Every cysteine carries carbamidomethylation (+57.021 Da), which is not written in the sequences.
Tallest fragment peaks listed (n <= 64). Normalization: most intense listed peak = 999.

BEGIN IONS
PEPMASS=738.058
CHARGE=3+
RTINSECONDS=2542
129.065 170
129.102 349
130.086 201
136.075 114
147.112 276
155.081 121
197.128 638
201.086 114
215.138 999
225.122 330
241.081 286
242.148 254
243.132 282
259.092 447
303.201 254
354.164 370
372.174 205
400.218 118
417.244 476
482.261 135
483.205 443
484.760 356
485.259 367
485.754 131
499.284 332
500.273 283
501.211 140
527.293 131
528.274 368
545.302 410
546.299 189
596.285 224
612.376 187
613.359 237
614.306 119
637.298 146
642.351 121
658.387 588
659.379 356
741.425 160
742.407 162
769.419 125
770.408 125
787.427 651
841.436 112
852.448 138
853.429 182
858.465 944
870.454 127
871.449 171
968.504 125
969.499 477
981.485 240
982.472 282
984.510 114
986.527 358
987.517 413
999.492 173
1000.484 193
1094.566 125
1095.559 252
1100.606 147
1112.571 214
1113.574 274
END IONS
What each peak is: {"y1 +K": 147.11, "y3 +GV": 303.20, "y4 +N": 417.24, "y5 +Q": 545.30, "y6 +I": 658.39, "y7 +E": 787.43, "y8 +A": 858.47, "y9 +Q(deam)": 987.52, "y10 +I": 1100.61, "b2 +EI": 243.13, "b3 +E": 372.17, "b4 +E": 501.21, "b5 +L": 614.31, "b6 +K": 742.41, "b7 +Q": 870.45, "b8 +E": 999.49, "b9 +L": 1112.57, "y1-H2O": 129.10, "y1-NH3": 130.09, "y4-NH3": 400.22, "y5-NH3": 528.27, "y7-H2O": 769.42, "y7-NH3": 770.41, "y8-NH3": 841.44, "y9-H2O": 969.50, "y9-H2O(2+)": 485.26, "y9-NH3(2+)": 485.75, "b2-H2O": 225.12, "b3-H2O": 354.16, "b4-H2O": 483.21, "b5-H2O": 596.29, "b7-H2O": 852.45, "b7-NH3": 853.43, "b8-H2O": 981.49, "b8-NH3": 982.47, "b9-H2O": 1094.57, "b9-NH3": 1095.56, "a2": 215.14, "int Q(deam)A": 201.09, "int EE-H2O": 241.08, "int IQ": 242.15, "int EE": 259.09, "int ELKQ": 499.28, "int EELK": 500.27, "b9 isotope": 1113.57}
Peptide: EIEELKQELIQ(deam)AEIQNGVK (prob. 90%); or EIEELKQELIQAEIQNGVK as its M+1 isotope (prob. 5%); or EIEELKQ(deam)ELIQAEIQNGVK (prob. 5%)
Mods: deamidation on Q11
Matched intensity: 77%
Bonds covered: 16 of 18
Protein match: Aminoacyl tRNA synthase complex-interacting multifunctional protein 1 (AIMP1, Q12904)
Taxon: Homo sapiens
Precursor neutral mass: 2211.152 Da

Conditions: The material is from Homo sapiens. Digested with trypsin. Fragmentation by HCD.